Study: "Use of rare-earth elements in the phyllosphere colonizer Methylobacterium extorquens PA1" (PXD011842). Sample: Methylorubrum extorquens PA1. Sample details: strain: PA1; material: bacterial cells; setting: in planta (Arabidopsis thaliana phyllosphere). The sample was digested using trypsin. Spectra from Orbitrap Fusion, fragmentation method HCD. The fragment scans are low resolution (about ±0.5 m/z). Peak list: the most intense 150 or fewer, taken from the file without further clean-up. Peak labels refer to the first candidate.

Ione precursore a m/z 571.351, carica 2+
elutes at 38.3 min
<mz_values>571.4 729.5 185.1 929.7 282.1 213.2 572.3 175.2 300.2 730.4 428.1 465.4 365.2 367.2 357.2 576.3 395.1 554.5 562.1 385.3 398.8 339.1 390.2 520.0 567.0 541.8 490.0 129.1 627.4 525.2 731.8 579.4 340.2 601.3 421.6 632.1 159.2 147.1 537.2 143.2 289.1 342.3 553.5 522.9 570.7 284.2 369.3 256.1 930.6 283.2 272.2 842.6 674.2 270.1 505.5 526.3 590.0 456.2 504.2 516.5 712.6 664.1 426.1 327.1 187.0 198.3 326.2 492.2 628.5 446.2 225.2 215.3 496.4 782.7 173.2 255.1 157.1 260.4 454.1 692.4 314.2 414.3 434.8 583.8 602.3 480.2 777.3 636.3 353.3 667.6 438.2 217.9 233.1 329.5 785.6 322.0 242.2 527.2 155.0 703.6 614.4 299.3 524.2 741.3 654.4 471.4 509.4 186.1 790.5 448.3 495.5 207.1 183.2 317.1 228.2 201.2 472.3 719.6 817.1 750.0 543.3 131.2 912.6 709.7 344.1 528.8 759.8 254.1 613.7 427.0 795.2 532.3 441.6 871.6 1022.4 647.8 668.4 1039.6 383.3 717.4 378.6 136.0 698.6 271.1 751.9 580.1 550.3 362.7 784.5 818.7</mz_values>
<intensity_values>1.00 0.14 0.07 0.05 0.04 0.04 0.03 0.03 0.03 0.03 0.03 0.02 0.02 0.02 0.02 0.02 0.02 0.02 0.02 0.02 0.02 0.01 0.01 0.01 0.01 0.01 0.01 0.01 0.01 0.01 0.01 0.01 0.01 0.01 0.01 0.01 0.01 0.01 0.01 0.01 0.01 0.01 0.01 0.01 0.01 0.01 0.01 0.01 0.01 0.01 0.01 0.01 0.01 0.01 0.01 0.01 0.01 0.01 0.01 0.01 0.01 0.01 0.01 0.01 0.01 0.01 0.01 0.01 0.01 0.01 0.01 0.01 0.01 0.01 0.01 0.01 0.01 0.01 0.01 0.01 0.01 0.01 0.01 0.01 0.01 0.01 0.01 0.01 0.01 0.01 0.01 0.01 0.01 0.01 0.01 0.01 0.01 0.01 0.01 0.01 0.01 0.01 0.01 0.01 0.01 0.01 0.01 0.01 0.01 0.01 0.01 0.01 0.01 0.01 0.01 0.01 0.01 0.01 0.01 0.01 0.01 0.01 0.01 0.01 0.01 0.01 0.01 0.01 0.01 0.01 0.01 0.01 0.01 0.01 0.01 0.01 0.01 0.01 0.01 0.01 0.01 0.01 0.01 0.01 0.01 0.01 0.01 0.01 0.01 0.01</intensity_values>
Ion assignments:
| m/z | ion |
|---|---|
| 729.5 | y6 |
| 185.1 | a2 |
| 929.7 | y8 |
| 282.1 | b3-H2O |
| 213.2 | b2 |
| 300.2 | b3 |
| 730.4 | y6 M+1 |
| 465.4 | y8 2+ |
| 365.2 | y6 2+ |
| 385.3 | a4 |
| 390.2 | y3 |
| 129.1 | y1-H2O |
| 147.1 | y1 |
| 930.6 | y8 M+1 |
| 272.2 | a3 |
| 842.6 | y7 |
| 614.4 | y5-H2O |
Sequence: LVSIPLESRK, very high
Elemental formula: C51H92N14O15
Calculated monoisotopic mass: 1140.6867 Da
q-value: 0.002
Species: Methylorubrum extorquens
Neutral mass: 1140.687 Da